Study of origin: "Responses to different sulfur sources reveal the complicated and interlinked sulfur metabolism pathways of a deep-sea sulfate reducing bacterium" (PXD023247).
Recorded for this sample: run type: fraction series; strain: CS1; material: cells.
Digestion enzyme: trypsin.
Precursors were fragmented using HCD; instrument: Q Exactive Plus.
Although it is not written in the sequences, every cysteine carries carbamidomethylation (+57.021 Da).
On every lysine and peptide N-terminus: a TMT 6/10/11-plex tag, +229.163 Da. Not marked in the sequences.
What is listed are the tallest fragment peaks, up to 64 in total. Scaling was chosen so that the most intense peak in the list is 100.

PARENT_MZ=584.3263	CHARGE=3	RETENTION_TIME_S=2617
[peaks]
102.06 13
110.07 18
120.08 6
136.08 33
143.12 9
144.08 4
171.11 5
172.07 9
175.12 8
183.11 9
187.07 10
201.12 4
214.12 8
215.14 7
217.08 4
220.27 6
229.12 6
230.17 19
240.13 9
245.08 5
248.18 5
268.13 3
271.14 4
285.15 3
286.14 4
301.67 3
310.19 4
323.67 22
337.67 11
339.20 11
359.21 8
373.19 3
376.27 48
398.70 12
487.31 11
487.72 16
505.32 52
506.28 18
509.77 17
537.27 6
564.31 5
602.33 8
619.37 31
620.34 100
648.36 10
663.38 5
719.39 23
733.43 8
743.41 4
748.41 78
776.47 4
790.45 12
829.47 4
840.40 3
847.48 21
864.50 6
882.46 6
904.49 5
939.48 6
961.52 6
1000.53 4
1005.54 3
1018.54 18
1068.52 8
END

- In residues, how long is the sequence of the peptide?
  Number of residues: 11.

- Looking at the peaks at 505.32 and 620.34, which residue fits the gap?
  The residue mass of aspartate (D) is 115.03, which matches the gap of 115.02.

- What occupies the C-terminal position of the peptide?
  K, lysine.

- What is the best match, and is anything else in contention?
  EFLEVNGLDEK, 99%

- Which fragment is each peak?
  - 376.27: y_1
- 505.32: y_2
- 620.34: y_3
- 733.43: y_4
- 790.45: y_5
- 904.49: y_6
- 359.21: b_1
- 506.28: b_2
- 619.37: b_3
- 748.41: b_4
- 847.48: b_5
- 961.52: b_6
- 1018.54: b_7
- 487.31: y_2-H2O
- 602.33: y_3-H2O
- 301.67: y_3-H2O++
- 829.47: b_5-H2O
- 1000.53: b_7-H2O
- 143.12: int. GL-CO
- 144.08: int. NG-CO
- 171.11: int. GL
- 172.07: int. NG
- 201.12: int. EV-CO
- 214.12: int. VN
- 217.08: int. DE-CO
- 229.12: int. EV
- 245.08: int. DE
- 271.14: int. VNG
- 285.15: int. NGL
- 286.14: int. GLD
- 102.06: imm. E
- 120.08: imm. F
- 230.17: tag ion
Likely also present: FCHANDLVEFIR [z=3] - y_1 175.12, b_2 537.27, y_4 564.31, y_5 663.38, y_6 776.47, y_8 1005.54